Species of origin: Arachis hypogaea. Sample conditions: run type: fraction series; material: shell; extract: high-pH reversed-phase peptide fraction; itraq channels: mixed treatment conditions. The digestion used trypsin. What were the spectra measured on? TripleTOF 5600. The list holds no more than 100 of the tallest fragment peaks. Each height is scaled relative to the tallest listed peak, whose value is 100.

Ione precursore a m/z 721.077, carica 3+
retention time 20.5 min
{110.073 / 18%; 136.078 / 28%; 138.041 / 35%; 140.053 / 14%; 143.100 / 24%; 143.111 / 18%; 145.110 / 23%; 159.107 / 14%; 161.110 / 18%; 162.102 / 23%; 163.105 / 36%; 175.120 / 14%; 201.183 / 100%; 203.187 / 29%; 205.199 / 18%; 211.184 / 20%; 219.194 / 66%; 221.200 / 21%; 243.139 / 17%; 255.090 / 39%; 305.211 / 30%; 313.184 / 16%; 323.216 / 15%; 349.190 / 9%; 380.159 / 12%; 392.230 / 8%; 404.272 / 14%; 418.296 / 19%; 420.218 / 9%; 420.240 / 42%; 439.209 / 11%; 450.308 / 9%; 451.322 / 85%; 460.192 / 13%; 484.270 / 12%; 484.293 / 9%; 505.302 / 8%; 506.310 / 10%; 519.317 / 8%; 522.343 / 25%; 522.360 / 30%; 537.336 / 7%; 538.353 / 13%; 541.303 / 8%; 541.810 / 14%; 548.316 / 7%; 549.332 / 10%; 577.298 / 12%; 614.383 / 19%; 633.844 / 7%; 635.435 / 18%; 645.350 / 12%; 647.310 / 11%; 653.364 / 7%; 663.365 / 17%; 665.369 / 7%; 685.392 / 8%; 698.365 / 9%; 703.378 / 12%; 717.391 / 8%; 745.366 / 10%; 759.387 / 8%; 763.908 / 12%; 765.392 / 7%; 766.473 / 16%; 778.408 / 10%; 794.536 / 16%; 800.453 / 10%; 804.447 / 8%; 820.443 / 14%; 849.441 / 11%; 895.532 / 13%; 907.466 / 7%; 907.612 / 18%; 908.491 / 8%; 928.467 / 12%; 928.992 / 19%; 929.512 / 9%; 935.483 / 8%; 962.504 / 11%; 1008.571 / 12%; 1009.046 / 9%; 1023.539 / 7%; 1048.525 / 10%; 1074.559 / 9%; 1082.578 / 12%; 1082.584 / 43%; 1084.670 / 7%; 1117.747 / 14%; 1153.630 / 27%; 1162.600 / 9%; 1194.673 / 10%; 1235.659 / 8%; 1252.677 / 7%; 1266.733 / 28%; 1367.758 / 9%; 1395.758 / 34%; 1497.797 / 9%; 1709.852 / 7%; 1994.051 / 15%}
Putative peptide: [+304.2054]-DK[+304.2054]DDAIEMLAK[+304.2054]
Assignment confidence: 0.99
Mods: an iTRAQ 8-plex tag on the N-terminus, an iTRAQ 8-plex tag on K2 and an iTRAQ 8-plex tag on K11
Chemical formula: C73[13C]21H161N22[15N]3O29S
Order not fixed by the main ion series: K2-D3
Assigned peaks:
m/z 451.322: y(1)
m/z 1082.584: b(4)
m/z 420.240: b(1)
m/z 1395.758: b(7)
m/z 305.211: tag ion
m/z 522.360: y(2)
m/z 1266.733: b(6)
m/z 1153.630: b(5)
m/z 635.435: y(3)
m/z 663.365: internal K[+304.2054]DD
m/z 766.473: y(4)
m/z 541.810: b(4)²⁺
m/z 820.443: b(9)²⁺
m/z 895.532: y(5)
m/z 763.908: b(8)²⁺
m/z 1194.673: y(8)
m/z 484.293: b(3)²⁺
m/z 1367.758: a(7)